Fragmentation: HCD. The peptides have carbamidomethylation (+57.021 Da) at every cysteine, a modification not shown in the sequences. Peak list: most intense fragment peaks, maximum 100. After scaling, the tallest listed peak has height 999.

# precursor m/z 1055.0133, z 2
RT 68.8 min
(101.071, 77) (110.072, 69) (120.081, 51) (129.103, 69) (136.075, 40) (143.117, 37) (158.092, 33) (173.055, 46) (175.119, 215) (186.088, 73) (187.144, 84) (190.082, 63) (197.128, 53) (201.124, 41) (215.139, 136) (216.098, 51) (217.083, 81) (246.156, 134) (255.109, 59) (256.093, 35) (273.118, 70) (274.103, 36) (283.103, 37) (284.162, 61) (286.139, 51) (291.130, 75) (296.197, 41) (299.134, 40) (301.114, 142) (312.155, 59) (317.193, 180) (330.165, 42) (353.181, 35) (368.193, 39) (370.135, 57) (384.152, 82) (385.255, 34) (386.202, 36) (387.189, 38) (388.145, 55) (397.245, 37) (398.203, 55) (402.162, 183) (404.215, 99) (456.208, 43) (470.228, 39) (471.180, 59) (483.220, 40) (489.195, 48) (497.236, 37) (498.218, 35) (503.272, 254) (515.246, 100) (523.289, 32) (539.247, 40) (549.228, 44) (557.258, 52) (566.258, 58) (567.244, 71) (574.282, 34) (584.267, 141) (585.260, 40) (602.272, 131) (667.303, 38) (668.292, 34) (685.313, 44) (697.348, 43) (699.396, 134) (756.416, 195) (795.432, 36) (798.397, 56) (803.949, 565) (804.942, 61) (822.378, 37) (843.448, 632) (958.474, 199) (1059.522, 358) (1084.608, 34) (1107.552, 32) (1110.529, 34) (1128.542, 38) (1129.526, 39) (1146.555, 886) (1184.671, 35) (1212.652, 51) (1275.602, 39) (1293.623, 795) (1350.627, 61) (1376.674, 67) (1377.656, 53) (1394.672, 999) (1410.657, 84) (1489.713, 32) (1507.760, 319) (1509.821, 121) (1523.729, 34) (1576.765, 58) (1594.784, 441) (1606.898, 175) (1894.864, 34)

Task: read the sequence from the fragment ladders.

For precursor m/z 1055.0133 and charge 2+: neutral mass 2108.012 Da.

We read the y series from the C-terminus, starting from water plus a proton (19.018):
y1 175.119: +156.101 = R
y2 246.156: +71.037 = A
y3 317.193: +71.037 = A
y4 503.272: +186.079 = W
y6 699.396: +196.124 = a gap that fits P + V (order open)
y7 756.416: +57.020 = G
y8 843.448: +87.032 = S
y9 958.474: +115.026 = D
y10 1059.522: +101.048 = T
y11 1146.555: +87.033 = S
y12 1293.623: +147.068 = F
y13 1394.672: +101.049 = T
y14 1507.760: +113.088 = L/I
y15 1594.784: +87.024 = S
The whole peptide (MH+) lies 514.24 above the last y ion, matching a gap (residues unknown)

b series (read from the N-terminus; start 1.007, a proton):
b2 215.139: +214.132 = a gap that fits L/I + T (order open)
b3 330.165: +115.026 = D
b4 387.189: +57.024 = G
b5 515.246: +128.057 = Q

Sequence with mass gaps: [214.132]DGQSLTFSTDSG[196.124]WAAR. Any L could be I.

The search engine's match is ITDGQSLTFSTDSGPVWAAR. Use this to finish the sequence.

214.132: IT, 214.132 by calculation
196.124: PV, 196.121 by calculation
Whole peptide: calculated 2108.017 Da, measured 2108.012.

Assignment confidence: 99%
Matched peaks:
* 101.071 = immonium Q
* 120.081 = immonium F
* 158.092 = y1-NH3
* 173.055 = internal-DG
* 175.119 = y1
* 186.088 = internal-GQ
* 187.144 = a2
* 197.128 = b2-H2O
* 201.124 = internal-SL
* 215.139 = b2
* 216.098 = internal-QS
* 217.083 = internal-TD
* 246.156 = y2
* 255.109 = internal-GQS-H2O
* 256.093 = internal-TDG-H2O
* 273.118 = internal-GQS
* 274.103 = internal-TDG
* 301.114 = internal-DGQ
* 312.155 = b3-H2O
* 317.193 = y3
* 330.165 = b3
* 386.202 = internal-GQSL
* 387.189 = b4
* 388.145 = internal-DGQS
* 402.162 = internal-TDGQ
* 497.236 = b5-H2O
* 498.218 = b5-NH3
* 503.272 = y4
* 515.246 = b5
* 584.267 = b6-H2O
* 697.348 = b7-H2O
* 699.396 = y6
* 756.416 = y7
* 798.397 = b8-H2O
* 843.448 = y8
* 958.474 = y9
* 1059.522 = y10
* 1128.542 = y11-H2O
* 1129.526 = y11-NH3
* 1146.555 = y11
* 1275.602 = y12-H2O
* 1293.623 = y12
* 1377.656 = y13-NH3
* 1394.672 = y13
* 1507.760 = y14
* 1576.765 = y15-H2O
* 1594.784 = y15